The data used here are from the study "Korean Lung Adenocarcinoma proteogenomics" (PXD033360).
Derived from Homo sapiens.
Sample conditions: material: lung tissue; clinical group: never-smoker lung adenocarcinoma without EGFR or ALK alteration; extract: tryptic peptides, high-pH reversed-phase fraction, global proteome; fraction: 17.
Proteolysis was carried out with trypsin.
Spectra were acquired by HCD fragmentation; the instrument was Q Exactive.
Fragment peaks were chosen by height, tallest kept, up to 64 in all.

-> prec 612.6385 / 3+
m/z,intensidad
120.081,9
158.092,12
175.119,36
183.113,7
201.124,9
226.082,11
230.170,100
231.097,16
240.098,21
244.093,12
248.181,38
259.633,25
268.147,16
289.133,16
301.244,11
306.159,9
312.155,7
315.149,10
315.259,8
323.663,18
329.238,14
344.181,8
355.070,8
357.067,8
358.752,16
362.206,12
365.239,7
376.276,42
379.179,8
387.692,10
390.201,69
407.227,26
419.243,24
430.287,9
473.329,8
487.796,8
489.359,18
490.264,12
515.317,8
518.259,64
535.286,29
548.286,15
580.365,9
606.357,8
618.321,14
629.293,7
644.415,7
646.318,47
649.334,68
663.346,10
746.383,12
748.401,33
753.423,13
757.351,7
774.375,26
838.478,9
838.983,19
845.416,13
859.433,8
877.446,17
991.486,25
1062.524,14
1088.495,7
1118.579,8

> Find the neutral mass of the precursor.
It comes to 1834.894 Da, via (m/z − 1.00728) × 3.

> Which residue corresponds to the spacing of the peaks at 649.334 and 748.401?
That is a gap of 99.067, so it matches valine (V) (residue mass 99.068).

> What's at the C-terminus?
Arginine, R.

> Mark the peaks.
175.12 (y1+) | 306.16 (y2+) | 419.24 (y3+) | 548.29 (y4+) | 649.33 (y5+) | 748.40 (y6+) | 877.45 (y7+) | 991.49 (y8+) | 1062.52 (y9+) | 390.20 (b1+) | 518.26 (b2+) | 646.32 (b3+) | 774.38 (b4+) | 845.42 (b5+) | 1088.50 (b7+) | 158.09 (y1-NH3+) | 289.13 (y2-NH3+) | 859.43 (y7-H2O+) | 629.29 (b3-NH3+) | 757.35 (b4-NH3+) | 362.21 (a1+) | 490.26 (a2+) | 618.32 (a3+) | 746.38 (a4+) | 183.11 (internal VT-H2O) | 201.12 (internal VT) | 226.08 (internal NE-H2O) | 231.10 (internal TE) | 244.09 (internal NE) | 344.18 (internal TEI) | 230.17 (whole tag)

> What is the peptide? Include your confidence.
[+229.1629]-C[+57.0215]QQQANEVTEIMR - 99%